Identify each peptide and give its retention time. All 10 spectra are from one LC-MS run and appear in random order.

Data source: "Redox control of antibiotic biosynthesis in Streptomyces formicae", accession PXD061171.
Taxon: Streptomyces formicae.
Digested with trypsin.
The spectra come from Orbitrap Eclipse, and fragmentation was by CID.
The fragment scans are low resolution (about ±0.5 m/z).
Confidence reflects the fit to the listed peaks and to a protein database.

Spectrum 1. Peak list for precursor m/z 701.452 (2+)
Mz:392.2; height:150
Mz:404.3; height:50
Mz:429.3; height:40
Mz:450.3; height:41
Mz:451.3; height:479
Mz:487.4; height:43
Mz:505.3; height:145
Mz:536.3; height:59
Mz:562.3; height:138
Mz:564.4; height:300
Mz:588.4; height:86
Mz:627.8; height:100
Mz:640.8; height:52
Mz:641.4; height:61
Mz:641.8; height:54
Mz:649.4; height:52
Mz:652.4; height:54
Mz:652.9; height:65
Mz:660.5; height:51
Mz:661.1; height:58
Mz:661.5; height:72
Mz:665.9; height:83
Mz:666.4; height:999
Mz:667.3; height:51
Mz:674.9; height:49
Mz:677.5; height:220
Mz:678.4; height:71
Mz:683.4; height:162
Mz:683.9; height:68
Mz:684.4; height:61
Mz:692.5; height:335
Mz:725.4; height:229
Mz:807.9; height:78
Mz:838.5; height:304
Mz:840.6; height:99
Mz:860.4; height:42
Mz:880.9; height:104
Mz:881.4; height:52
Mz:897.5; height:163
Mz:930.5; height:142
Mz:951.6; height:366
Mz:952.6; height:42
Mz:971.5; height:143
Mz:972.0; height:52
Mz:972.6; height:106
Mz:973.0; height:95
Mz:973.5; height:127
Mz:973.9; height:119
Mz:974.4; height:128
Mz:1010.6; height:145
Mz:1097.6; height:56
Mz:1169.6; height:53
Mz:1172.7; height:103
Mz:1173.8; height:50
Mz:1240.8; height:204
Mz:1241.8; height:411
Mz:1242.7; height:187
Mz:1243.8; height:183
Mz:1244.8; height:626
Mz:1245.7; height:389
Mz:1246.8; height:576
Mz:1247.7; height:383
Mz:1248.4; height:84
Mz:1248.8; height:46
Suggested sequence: [TMTpro]-SLGYLLK[TMTpro]
How sure: 0.99
Runners-up: nothing close
What each peak is: 451.3 (y1), 951.6 (b6), 692.5 (parent-H2O^2), 838.5 (b5), 564.4 (y2), 725.4 (b4), 677.5 (y3), 897.5 (y5), 392.2 (b1), 1010.6 (y6), 505.3 (b2), 562.3 (b3), 840.6 (y4), 678.4 (y3 iso1), 660.5 (y3-NH3), 487.4 (b2-H2O), 952.6 (b6 iso1)
Elution time: 81.3 minutes

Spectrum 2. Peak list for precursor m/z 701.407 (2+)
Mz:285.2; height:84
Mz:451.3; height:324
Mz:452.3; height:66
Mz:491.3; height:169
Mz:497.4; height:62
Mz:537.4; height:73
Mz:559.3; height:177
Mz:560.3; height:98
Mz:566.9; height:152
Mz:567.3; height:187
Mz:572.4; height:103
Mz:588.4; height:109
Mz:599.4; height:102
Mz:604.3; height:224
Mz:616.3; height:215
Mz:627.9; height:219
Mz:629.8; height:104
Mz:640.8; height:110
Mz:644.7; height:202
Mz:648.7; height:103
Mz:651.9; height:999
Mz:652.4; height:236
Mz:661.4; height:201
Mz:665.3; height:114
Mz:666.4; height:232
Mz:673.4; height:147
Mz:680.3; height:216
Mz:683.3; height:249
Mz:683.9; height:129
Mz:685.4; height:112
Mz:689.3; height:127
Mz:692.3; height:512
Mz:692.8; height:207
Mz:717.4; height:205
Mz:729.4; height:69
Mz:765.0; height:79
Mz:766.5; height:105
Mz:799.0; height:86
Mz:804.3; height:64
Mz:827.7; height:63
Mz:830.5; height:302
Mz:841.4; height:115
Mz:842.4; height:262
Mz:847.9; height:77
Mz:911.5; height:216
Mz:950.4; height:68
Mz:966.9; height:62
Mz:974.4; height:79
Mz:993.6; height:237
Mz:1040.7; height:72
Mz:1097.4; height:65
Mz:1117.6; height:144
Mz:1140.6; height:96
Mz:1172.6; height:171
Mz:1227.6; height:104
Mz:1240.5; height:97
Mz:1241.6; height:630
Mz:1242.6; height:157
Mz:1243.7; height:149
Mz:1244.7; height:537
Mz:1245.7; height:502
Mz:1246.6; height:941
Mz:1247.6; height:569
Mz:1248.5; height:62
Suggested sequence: [TMTpro]-GEILLYFSR
How sure: 0.99
Runners-up: nothing close
What each peak is: 692.3 (parent-H2O^2), 830.5 (b5), 993.6 (b6), 604.3 (b3), 911.5 (y7), 717.4 (b4), 491.3 (b2), 685.4 (y5), 1227.6 (b8), 572.4 (y4), 1140.6 (b7), 1040.7 (y8)
Elution time: 90.3 minutes

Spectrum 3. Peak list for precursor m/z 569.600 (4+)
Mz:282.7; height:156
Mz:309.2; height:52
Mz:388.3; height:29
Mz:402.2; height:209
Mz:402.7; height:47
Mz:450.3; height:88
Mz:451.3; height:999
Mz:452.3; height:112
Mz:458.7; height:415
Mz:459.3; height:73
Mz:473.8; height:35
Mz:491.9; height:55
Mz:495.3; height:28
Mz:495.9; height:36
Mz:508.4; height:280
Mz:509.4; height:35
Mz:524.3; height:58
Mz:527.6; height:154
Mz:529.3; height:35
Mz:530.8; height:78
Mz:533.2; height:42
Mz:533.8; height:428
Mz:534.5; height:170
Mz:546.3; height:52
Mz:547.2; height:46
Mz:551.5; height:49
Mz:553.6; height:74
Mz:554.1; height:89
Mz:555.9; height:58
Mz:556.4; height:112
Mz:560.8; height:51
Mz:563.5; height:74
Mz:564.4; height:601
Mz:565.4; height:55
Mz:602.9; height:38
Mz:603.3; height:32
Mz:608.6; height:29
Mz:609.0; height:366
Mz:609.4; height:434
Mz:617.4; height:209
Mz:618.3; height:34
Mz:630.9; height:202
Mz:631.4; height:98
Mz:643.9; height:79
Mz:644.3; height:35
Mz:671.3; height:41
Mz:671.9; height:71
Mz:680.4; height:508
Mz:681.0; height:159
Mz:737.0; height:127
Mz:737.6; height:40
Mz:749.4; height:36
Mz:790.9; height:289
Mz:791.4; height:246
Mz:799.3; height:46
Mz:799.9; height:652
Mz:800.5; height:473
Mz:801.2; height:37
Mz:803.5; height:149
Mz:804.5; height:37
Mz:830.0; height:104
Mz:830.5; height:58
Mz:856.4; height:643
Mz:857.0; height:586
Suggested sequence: [TMTpro]-QLAWLVDRPNTLIK[TMTpro]
How sure: 0.99
Runners-up: nothing close
What each peak is: 451.3 (y1), 799.9 (b11^2), 856.4 (b12^2), 564.4 (y2), 680.4 (y9^2), 790.9 (b11-H2O^2), 508.4 (b6^2), 617.4 (b3), 630.9 (y8^2), 282.7 (y2^2), 803.5 (b4), 737.0 (y10^2), 452.3 (y1 iso1), 830.0 (y11^2), 554.1 (y11^3), 643.9 (b8^2), 565.4 (y2 iso1), 804.5 (b4 iso1), 618.3 (b3 iso1)
Elution time: 87.4 minutes

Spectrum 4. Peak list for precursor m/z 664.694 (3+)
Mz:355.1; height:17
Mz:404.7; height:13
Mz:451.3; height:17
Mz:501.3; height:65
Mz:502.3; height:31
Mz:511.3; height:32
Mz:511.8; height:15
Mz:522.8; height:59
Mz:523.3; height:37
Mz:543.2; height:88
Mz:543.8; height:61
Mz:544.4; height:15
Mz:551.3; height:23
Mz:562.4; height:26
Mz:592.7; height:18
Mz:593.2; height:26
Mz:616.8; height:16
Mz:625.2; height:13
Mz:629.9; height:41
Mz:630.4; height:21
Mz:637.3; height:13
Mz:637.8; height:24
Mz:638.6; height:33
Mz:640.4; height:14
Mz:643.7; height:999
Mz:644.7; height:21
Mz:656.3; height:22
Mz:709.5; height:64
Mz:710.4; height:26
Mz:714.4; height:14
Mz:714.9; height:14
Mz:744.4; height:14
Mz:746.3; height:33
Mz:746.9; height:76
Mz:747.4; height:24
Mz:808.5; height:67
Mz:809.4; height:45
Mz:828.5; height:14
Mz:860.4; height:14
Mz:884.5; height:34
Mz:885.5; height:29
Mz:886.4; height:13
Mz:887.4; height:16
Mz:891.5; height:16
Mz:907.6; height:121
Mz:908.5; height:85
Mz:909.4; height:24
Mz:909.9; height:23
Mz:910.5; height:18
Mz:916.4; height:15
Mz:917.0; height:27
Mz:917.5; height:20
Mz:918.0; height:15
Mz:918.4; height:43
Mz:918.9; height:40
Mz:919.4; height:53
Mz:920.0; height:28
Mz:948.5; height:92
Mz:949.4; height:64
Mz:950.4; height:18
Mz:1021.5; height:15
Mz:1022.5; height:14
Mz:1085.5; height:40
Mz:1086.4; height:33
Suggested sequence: [TMTpro]-ASVFVVHGM[Oxidation]QDLNVR
How sure: 0.99
Runners-up: nothing close
What each peak is: 907.6 (b6), 948.5 (y8), 543.2 (y9^2), 908.5 (b6 iso1), 808.5 (b5), 501.3 (y4), 949.4 (y8 iso1), 709.5 (b4), 522.8 (b7^2), 809.4 (b5 iso1), 1085.5 (y9), 746.3 (b11^2), 1086.4 (y9 iso1), 562.4 (b3), 710.4 (b4 iso1), 551.3 (b8^2)
Elution time: 65.2 minutes

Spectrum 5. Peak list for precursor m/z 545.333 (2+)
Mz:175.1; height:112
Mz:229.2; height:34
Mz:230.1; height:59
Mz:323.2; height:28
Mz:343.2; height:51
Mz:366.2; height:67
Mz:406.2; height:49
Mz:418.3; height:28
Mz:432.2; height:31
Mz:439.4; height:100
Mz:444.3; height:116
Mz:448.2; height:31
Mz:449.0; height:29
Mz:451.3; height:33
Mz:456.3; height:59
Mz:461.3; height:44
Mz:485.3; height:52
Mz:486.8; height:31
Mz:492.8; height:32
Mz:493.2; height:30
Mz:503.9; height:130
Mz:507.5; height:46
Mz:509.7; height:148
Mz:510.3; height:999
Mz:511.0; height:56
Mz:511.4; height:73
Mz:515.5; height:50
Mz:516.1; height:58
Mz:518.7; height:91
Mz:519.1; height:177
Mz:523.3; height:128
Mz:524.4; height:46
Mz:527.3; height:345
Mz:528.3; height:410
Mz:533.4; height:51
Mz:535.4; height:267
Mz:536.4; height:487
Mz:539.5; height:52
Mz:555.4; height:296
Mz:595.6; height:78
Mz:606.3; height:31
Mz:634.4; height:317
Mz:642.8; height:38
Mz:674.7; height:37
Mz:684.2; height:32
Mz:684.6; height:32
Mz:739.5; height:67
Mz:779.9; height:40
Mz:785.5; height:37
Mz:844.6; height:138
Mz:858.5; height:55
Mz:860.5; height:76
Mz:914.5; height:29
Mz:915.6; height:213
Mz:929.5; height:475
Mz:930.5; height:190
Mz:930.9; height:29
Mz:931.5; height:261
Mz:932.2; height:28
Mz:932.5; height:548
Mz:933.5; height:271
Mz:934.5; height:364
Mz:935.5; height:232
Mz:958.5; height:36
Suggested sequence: [TMTpro]-TEVPLAR
How sure: 0.99
Runners-up: nothing close
What each peak is: 536.4 (parent-H2O^2), 634.4 (b3), 555.4 (y5), 535.4 (b2), 915.6 (b6), 844.6 (b5), 175.1 (y1), 439.4 (y4-NH3), 456.3 (y4), 507.5 (a2), 606.3 (a3)
Elution time: 52.0 minutes

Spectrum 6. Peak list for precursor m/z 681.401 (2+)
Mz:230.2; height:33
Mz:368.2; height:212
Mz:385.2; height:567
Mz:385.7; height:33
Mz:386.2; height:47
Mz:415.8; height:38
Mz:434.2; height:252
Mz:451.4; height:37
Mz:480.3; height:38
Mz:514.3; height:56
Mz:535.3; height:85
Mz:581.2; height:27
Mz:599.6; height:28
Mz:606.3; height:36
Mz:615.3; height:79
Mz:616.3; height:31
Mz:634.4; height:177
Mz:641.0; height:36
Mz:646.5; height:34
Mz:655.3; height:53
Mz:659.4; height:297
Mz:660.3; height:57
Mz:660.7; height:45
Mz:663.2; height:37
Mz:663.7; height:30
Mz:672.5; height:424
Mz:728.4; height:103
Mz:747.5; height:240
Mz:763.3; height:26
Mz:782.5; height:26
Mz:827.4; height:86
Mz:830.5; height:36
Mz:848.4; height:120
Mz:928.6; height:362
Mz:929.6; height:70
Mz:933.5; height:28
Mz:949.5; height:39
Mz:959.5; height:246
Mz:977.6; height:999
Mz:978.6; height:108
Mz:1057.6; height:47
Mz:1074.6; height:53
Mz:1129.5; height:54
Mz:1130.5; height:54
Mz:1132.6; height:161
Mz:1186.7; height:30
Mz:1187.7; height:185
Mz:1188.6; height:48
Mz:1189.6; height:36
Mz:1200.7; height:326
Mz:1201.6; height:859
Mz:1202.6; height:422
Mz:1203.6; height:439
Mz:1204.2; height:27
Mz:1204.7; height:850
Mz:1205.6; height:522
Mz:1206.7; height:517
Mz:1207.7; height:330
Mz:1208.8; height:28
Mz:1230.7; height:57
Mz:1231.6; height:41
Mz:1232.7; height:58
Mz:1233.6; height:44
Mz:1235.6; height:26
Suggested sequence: [TMTpro]-ETVLTEPIR
How sure: 0.99
Runners-up: nothing close
What each peak is: 977.6 (b6), 385.2 (y3), 672.5 (parent-H2O^2), 928.6 (y8), 434.2 (b1), 959.5 (b6-H2O), 747.5 (b4), 368.2 (y3-NH3), 1187.7 (b8), 634.4 (b3), 848.4 (b5), 978.6 (b6 iso1), 728.4 (y6), 827.4 (y7), 535.3 (b2), 615.3 (y5), 929.6 (y8 iso1), 514.3 (y4), 1074.6 (b7), 1188.6 (b8 iso1), 830.5 (b5-H2O), 606.3 (a3)
Elution time: 62.9 minutes

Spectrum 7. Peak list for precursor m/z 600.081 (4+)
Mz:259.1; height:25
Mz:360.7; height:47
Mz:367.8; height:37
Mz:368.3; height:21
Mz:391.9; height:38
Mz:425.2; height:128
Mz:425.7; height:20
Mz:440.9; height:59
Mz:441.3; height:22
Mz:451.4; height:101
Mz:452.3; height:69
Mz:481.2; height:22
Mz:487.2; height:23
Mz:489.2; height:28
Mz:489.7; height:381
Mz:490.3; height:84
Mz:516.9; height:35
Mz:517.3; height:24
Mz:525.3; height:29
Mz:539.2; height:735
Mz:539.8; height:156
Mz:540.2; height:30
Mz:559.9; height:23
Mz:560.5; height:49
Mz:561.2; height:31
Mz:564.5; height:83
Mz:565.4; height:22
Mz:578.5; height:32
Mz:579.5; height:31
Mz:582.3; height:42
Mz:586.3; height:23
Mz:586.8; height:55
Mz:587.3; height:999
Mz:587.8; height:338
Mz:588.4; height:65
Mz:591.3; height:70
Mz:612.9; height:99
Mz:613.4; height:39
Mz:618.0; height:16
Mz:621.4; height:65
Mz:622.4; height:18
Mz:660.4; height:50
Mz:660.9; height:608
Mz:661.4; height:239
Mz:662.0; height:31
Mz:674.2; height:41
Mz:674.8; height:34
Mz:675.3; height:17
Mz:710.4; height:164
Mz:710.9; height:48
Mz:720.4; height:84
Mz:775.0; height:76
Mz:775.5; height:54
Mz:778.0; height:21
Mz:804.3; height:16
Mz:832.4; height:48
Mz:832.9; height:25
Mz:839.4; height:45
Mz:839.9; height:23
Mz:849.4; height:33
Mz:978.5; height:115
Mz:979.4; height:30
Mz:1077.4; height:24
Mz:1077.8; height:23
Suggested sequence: [TMTpro]-TTNVEEVFPDRAPWK[TMTpro]
How sure: 0.99
Runners-up: nothing close
What each peak is: 587.3 (y7^2), 539.2 (b7^2), 660.9 (y8^2), 489.7 (b6^2), 710.4 (y9^2), 425.2 (b5^2), 978.5 (b6), 451.4 (y1), 612.9 (b8^2), 720.4 (b4), 775.0 (y10^2), 621.4 (b3), 839.4 (y11^2), 849.4 (b5), 979.4 (b6 iso1), 1077.8 (b7), 622.4 (b3 iso1)
Elution time: 76.9 minutes

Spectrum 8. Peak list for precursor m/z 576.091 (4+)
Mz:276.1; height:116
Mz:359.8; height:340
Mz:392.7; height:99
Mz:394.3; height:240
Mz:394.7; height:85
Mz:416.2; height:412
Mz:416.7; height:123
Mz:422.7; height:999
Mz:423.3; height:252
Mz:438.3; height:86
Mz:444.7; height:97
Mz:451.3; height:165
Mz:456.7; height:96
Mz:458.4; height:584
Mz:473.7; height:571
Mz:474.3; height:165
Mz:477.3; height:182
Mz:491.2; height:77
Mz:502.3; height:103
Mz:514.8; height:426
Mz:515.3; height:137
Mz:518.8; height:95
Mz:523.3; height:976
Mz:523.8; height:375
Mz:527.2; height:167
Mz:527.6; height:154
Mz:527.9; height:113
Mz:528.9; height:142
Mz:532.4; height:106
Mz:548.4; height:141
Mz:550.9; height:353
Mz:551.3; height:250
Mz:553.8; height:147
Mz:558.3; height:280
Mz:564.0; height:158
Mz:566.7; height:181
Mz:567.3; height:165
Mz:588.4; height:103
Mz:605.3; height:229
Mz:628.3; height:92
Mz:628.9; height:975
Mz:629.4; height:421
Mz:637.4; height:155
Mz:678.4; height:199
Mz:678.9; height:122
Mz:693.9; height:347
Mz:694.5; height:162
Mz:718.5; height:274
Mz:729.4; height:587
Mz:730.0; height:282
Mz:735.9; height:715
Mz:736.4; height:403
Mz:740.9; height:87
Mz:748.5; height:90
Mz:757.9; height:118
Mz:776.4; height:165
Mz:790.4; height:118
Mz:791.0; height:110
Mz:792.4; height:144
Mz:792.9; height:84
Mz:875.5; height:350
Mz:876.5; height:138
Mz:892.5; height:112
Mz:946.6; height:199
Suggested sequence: [TMTpro]-ATQLLDVLDLAGAQHK[TMTpro]
How sure: 0.99
Runners-up: nothing close
What each peak is: 422.7 (y5^2), 628.9 (y9^2), 735.9 (y11^2), 729.4 (b11^2), 458.4 (y6^2), 514.8 (y7^2), 693.9 (b10^2), 718.5 (b4), 605.3 (b3), 678.4 (y10^2), 946.6 (b6), 477.3 (b2), 451.3 (y1), 637.4 (b9^2), 792.4 (y12^2), 757.9 (b12^2), 588.4 (y2), 491.2 (y11^3)
Elution time: 95.8 minutes

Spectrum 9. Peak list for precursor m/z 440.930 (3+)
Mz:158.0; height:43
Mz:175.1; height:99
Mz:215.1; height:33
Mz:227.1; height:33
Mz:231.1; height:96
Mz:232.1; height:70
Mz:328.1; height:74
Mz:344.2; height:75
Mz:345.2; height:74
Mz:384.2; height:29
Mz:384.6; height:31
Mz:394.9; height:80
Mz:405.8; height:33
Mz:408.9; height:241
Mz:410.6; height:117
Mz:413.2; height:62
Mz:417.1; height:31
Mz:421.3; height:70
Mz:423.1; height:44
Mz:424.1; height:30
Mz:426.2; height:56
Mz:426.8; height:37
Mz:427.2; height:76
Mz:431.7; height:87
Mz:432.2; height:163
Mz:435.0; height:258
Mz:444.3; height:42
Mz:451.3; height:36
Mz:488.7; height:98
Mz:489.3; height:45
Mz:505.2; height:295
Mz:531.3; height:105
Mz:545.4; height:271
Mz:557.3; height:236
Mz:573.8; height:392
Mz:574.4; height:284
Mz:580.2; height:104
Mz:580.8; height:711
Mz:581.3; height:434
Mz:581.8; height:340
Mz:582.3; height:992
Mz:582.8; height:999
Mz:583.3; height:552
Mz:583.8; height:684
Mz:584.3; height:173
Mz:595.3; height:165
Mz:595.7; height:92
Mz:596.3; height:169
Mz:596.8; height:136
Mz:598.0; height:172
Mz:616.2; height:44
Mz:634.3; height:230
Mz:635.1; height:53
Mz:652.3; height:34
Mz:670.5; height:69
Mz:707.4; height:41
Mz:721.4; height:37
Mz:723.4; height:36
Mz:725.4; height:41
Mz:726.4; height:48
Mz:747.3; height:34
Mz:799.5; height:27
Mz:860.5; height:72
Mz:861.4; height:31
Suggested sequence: [TMTpro]-RLLEC[Carbamidomethyl]LGR
How sure: 0.99
Runners-up: nothing close
What each peak is: 573.8 (b7^2), 505.2 (y4), 574.4 (b2), 545.4 (b6^2), 435.0 (parent-H2O^3), 408.9 (b4^2), 557.3 (b2-NH3), 634.3 (y5), 175.1 (y1), 488.7 (b5^2), 231.1 (b1^2), 860.5 (y7), 670.5 (b3-NH3), 635.1 (y5 iso1), 158.0 (y1-NH3), 747.3 (y6), 215.1 (y2-NH3), 861.4 (y7 iso1)
Elution time: 62.8 minutes

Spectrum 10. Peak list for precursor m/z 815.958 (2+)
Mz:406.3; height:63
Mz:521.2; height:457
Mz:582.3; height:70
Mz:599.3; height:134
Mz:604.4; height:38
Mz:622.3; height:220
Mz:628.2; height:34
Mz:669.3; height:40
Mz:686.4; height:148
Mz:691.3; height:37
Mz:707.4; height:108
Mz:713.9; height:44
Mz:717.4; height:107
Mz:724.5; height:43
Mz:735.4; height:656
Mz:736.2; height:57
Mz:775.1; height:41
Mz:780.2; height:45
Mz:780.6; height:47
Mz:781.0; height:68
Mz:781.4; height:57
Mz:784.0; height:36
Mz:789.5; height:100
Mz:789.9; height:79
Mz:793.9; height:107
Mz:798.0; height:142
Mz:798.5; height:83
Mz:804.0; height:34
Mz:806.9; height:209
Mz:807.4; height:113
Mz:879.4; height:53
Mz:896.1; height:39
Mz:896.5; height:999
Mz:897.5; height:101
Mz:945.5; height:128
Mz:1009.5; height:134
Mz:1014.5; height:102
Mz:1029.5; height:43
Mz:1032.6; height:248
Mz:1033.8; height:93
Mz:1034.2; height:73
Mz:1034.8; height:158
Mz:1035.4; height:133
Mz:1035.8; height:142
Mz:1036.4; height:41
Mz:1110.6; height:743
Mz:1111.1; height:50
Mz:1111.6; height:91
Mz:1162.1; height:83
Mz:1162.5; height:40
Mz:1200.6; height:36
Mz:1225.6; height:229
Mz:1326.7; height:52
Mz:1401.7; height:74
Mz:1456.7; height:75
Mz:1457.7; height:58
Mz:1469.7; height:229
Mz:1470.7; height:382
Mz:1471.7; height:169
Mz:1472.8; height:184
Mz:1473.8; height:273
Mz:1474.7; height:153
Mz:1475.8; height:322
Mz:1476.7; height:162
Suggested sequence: [TMTpro]-TDTLPLSPAQQR
How sure: 0.99
Runners-up: nothing close
What each peak is: 896.5 (y8), 1110.6 (y10), 735.4 (b4), 521.2 (b2), 1032.6 (b7), 1225.6 (y11), 622.3 (b3), 806.9 (parent-H2O^2), 686.4 (y6), 599.3 (y5), 1009.5 (y9), 945.5 (b6), 707.4 (a4), 717.4 (b4-H2O), 1014.5 (b7-H2O), 897.5 (y8 iso1), 1033.8 (b7 iso1), 1456.7 (b11), 582.3 (y5-NH3), 406.3 (b1), 1457.7 (b11 iso1), 781.4 (y7-H2O), 736.2 (b4 iso1), 879.4 (y8-NH3), 669.3 (y6-NH3), 1200.6 (b9)
Elution time: 59.1 minutes